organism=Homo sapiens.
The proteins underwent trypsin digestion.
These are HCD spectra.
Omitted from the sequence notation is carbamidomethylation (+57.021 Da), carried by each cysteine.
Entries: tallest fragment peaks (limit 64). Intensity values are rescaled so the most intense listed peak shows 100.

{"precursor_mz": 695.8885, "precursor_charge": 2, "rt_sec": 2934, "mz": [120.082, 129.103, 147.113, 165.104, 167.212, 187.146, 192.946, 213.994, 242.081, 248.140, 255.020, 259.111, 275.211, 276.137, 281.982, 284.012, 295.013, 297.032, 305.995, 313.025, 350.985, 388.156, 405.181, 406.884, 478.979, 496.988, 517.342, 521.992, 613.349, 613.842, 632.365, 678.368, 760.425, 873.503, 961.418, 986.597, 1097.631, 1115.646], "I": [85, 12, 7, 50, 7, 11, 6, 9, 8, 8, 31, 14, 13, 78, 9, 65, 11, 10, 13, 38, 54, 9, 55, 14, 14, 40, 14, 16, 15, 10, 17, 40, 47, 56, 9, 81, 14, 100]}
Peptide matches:
1. FQELLQDLEKK, very high
Elemental formula: C63H103N15O20; Calculated mass: 1389.7504 Da; Mass error: +8.7 ppm; Share of listed intensity explained: 58%; Bonds covered: 8 of 10; Source protein: Large ribosomal subunit protein mL64 (GADD45GIP1, Q8TAE8); Protein's organism: Homo sapiens; Order taken from the database: F1-Q2, L8-E9
Explained peaks: 120.082 (F immonium) | 129.103 (y1-H2O) | 147.113 (y1) | 248.140 (a2) | 259.111 (b2-NH3) | 275.211 (y2) | 276.137 (b2) | 388.156 (b3-NH3) | 405.181 (b3) | 517.342 (y4) | 613.349 (y10-H2O²⁺) | 613.842 (y10-NH3²⁺) | 632.365 (y5) | 760.425 (y6) | 873.503 (y7) | 986.597 (y8) | 1097.631 (y9-H2O) | 1115.646 (y9)